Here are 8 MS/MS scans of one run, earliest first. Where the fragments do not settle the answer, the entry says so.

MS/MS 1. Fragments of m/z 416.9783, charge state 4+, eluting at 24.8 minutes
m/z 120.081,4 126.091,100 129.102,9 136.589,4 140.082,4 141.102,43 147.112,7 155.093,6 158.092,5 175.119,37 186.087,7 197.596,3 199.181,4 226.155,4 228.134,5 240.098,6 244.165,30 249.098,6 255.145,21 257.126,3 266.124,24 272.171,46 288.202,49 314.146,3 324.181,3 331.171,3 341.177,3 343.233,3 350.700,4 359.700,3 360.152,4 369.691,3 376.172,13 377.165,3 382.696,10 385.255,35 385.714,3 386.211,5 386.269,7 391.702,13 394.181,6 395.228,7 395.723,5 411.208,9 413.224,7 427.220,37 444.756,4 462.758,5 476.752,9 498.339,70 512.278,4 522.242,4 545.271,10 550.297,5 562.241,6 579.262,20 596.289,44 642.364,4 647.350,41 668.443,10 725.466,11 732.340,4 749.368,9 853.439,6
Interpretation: HGAK[+57.0215]MVTAVANANVPK
Estimated probability: 55%
Competing matches: HGAKM[+57.0215]VTAVANANVPK, probability 15%
Peaks accounted for (best match): 147.112 = y(1), 244.165 = y(2), 343.233 = y(3), 642.364 = y(6), 350.700 = y(13)(4+), 266.124 = b(3), 341.177 = b(6)(2+), 391.702 = b(7)(2+), 853.439 = b(8), 427.220 = b(8)(2+), 476.752 = b(9)(2+), 512.278 = b(10)(2+), 129.102 = y(1)-H2O, 226.155 = y(2)-H2O, 382.696 = b(7)-H2O(2+), 257.126 = internal-ANA

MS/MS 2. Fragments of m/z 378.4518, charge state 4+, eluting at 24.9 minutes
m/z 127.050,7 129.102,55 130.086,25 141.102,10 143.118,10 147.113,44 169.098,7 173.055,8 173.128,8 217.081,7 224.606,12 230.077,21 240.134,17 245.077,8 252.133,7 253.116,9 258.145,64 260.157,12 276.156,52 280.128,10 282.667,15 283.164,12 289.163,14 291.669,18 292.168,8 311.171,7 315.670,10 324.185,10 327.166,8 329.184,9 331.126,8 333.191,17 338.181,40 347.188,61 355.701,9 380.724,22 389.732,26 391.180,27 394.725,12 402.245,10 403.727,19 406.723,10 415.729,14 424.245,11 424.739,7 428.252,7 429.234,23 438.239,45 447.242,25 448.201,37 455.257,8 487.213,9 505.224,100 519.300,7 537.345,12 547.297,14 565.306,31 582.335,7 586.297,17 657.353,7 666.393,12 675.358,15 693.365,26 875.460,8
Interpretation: [+57.0215]-EKIHQISLGGDEK
Estimated probability: 35%
Competing matches: EK[+57.0215]IHQISLGGDEK, probability 25%; E[+57.0215]KIHQISLGGDEK, probability 5%; EKIH[+57.0215]QISLGGDEK, probability 5%
Peaks accounted for (best match): 147.113 = y(1), 276.156 = y(2), 391.180 = y(3), 448.201 = y(4), 224.606 = y(4)(2+), 505.224 = y(5), 253.116 = y(5)(2+), 428.252 = b(3), 565.306 = b(4), 693.365 = b(5), 347.188 = b(5)(2+), 403.727 = b(6)(2+), 447.242 = b(7)(2+), 129.102 = y(1)-H2O, 130.086 = y(1)-NH3, 258.145 = y(2)-H2O, 487.213 = y(5)-H2O, 547.297 = b(4)-H2O, 675.358 = b(5)-H2O, 338.181 = b(5)-H2O(2+), 394.725 = b(6)-H2O(2+), 875.460 = b(7)-H2O, 438.239 = b(7)-H2O(2+), 173.055 = internal-GD, 217.081 = internal-DE-CO, 230.077 = internal-GGD, 245.077 = internal-DE, 311.171 = internal-QIS-H2O, 329.184 = internal-QIS

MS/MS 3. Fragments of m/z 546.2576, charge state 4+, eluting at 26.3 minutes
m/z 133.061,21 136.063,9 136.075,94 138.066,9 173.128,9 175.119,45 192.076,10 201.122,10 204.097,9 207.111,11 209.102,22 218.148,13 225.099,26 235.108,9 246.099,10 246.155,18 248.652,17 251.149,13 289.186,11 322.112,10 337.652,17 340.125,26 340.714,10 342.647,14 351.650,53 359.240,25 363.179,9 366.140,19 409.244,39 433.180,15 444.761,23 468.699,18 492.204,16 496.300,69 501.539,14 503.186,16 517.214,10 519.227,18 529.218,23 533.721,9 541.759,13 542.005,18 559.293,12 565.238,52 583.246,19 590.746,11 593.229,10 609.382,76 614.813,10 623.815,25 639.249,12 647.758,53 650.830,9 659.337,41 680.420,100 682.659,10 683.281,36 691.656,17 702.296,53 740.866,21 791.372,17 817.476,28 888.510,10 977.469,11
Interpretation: no peptide assigned

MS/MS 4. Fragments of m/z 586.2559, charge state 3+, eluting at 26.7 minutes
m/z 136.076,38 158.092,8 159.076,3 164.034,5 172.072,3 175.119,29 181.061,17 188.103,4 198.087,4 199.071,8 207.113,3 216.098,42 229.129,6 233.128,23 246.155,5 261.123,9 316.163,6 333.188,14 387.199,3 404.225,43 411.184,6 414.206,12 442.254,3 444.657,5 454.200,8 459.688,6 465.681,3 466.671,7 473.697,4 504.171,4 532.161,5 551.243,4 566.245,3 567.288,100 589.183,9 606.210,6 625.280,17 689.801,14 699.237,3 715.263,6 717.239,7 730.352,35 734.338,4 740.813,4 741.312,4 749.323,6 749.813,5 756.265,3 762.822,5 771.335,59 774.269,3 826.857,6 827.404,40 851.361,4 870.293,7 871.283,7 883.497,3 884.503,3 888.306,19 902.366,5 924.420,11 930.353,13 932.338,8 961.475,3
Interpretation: SQYETQGNPYYASAR + a sodium ion in place of a proton (+21.982 Da) (site open)
Estimated probability: 90%
Peaks accounted for: 175.119 = y(1), 246.155 = y(2), 333.188 = y(3), 404.225 = y(4), 567.288 = y(5), 730.352 = y(6), 827.404 = y(7), 414.206 = y(7)(2+), 689.801 = y(12)(2+), 771.335 = y(13)(2+), 216.098 = b(2), 930.353 = b(8), 158.092 = y(1)-NH3, 229.129 = y(2)-NH3, 316.163 = y(3)-NH3, 387.199 = y(4)-NH3, 924.420 = y(8)-NH3, 762.822 = y(13)-NH3(2+), 826.857 = y(14)-NH3(2+), 198.087 = b(2)-H2O, 199.071 = b(2)-NH3, 188.103 = a(2), 902.366 = a(8), 159.076 = internal-AS, 172.072 = internal-GN, 233.128 = internal-PY-CO, 261.123 = internal-PY, 136.076 = imm. Y

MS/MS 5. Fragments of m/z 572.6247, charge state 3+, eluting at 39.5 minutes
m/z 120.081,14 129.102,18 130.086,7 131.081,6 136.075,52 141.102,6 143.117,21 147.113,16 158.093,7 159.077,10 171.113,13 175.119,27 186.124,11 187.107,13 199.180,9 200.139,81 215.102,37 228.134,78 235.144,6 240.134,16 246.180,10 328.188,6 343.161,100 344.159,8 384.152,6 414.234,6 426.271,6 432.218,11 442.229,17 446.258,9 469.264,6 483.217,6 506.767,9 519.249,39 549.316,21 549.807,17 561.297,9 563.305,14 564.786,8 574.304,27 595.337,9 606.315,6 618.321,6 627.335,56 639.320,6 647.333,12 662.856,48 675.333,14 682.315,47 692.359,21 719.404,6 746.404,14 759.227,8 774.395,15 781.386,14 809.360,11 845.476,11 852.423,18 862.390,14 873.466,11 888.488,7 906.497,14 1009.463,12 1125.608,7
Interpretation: VAGNEC[+57.0215]VIVVNDAT[+27.9949]VK
Estimated probability: 85%
Peaks accounted for: 147.113 = y(1), 246.180 = y(2), 446.258 = y(4), 561.297 = y(5), 675.333 = y(6), 774.395 = y(7), 873.466 = y(8), 171.113 = b(2), 228.134 = b(3), 129.102 = y(1)-H2O, 130.086 = y(1)-NH3, 143.117 = a(2), 200.139 = a(3), 426.271 = internal-IVVN

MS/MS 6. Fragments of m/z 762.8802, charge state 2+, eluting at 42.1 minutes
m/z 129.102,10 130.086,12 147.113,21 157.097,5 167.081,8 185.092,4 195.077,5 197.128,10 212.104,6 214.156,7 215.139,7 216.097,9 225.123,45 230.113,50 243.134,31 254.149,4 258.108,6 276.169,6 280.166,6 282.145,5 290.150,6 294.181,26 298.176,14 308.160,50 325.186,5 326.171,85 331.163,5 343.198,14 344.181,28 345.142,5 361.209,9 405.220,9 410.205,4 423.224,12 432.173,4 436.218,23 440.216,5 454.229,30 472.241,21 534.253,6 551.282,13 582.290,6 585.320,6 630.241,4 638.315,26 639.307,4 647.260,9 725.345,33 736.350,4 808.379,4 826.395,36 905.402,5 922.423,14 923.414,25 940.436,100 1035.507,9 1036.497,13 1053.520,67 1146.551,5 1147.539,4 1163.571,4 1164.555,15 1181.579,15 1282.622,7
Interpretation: [+27.9949]-LTTQINTSSQEFK
Estimated probability: 85%
Peaks accounted for: 147.113 = y(1), 294.181 = y(2), 423.224 = y(3), 551.282 = y(4), 638.315 = y(5), 725.345 = y(6), 826.395 = y(7), 940.436 = y(8), 1053.520 = y(9), 1181.579 = y(10), 1282.622 = y(11), 243.134 = b(2), 344.181 = b(3), 472.241 = b(4), 585.320 = b(5), 129.102 = y(1)-H2O, 130.086 = y(1)-NH3, 276.169 = y(2)-H2O, 534.253 = y(4)-NH3, 808.379 = y(7)-H2O, 922.423 = y(8)-H2O, 923.414 = y(8)-NH3, 1035.507 = y(9)-H2O, 1036.497 = y(9)-NH3, 1163.571 = y(10)-H2O, 1164.555 = y(10)-NH3, 582.290 = y(10)-H2O(2+), 225.123 = b(2)-H2O, 326.171 = b(3)-H2O, 454.229 = b(4)-H2O, 215.139 = a(2), 212.104 = internal-TQ-H2O, 216.097 = internal-NT, 230.113 = internal-TQ, 258.108 = internal-QE, 325.186 = internal-TQI-H2O, 331.163 = internal-TTQ, 343.198 = internal-TQI, 345.142 = internal-SQE, 432.173 = internal-SSQE

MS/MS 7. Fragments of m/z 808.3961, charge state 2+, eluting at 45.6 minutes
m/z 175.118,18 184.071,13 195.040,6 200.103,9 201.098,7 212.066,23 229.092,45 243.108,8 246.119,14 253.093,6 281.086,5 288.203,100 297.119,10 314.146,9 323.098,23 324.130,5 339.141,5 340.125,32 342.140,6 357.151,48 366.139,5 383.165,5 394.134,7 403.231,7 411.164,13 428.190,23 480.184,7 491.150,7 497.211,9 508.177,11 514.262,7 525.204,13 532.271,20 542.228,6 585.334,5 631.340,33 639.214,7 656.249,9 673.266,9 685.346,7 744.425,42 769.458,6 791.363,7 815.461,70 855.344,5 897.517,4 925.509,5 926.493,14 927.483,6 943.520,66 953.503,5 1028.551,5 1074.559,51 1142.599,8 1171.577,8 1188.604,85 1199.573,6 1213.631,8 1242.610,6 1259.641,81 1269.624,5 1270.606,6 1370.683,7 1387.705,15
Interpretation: NNQANMQALVT[+27.9949]DLR
Estimated probability: 90%
Peaks accounted for: 175.118 = y(1), 288.203 = y(2), 403.231 = y(3), 532.271 = y(4), 631.340 = y(5), 744.425 = y(6), 815.461 = y(7), 943.520 = y(8), 1074.559 = y(9), 1188.604 = y(10), 1259.641 = y(11), 1387.705 = y(12), 229.092 = b(2), 357.151 = b(3), 428.190 = b(4), 542.228 = b(5), 673.266 = b(6), 514.262 = y(4)-H2O, 925.509 = y(8)-H2O, 926.493 = y(8)-NH3, 1171.577 = y(10)-NH3, 1242.610 = y(11)-NH3, 1370.683 = y(12)-NH3, 685.346 = y(12)-H2O(2+), 212.066 = b(2)-NH3, 339.141 = b(3)-H2O, 340.125 = b(3)-NH3, 411.164 = b(4)-NH3, 525.204 = b(5)-NH3, 656.249 = b(6)-NH3, 855.344 = b(8)-NH3, 201.098 = a(2), 200.103 = internal-QA, 243.108 = internal-NQ, 314.146 = internal-NQA

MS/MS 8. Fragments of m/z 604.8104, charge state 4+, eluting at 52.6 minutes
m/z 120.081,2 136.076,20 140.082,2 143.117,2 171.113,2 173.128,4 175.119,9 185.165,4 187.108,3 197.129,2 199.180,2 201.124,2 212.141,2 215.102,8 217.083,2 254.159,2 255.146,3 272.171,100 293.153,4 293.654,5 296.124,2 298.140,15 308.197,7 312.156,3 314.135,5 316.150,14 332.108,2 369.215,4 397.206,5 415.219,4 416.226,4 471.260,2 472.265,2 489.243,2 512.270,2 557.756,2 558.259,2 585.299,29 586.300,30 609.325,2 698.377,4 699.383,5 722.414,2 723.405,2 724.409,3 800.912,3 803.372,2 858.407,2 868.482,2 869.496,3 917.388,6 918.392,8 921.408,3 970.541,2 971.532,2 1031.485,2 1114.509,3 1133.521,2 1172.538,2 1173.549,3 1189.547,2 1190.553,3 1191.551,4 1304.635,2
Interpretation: VDTVPPLYDSEDLTGIIPTDPR at M+3
Estimated probability: 99%
Peaks accounted for: 175.119 = y(1), 272.171 = y(2), 585.299 = y(5), 293.153 = y(5)(2+), 698.377 = y(6), 868.482 = y(8), 215.102 = b(2), 316.150 = b(3), 415.219 = b(4), 512.270 = b(5), 609.325 = b(6), 722.414 = b(7), 254.159 = y(2)-H2O, 255.146 = y(2)-NH3, 298.140 = b(3)-H2O, 397.206 = b(4)-H2O, 187.108 = a(2), 143.117 = internal-GI-CO, 171.113 = internal-GI, 173.128 = internal-TV-CO, 197.129 = internal-VP, 201.124 = internal-TV, 217.083 = internal-DT, 296.124 = internal-PTD-H2O, 308.197 = internal-PPL, 314.135 = internal-PTD, 332.108 = internal-DSE, 471.260 = internal-PPLY, 136.076 = imm. Y, 293.654 = y(5)(2+) isotope, 586.300 = y(5) isotope, 699.383 = y(6) isotope

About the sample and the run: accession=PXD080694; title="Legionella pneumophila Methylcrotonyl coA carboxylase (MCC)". Organisms in this study: Legionella pneumophila subsp. pneumophila and Legionella pneumophila subsp. pneumophila str. Philadelphia 1. Endogenous methylcrotonyl-CoA carboxylase from Legionella pneumophila was purified by affinity chromatography and resolved by SDS-PAGE. Excised gel bands were analysed by mass spectrometry to confirm the protein components identified in the cryo-EM structure. Experimental condition: strain: Philadelphia 1 (ATCC 33152); extract: StrepXT affinity purification, SDS-PAGE gel band. Proteins were subjected to digestion with trypsin. Acquired on Orbitrap Exploris 240.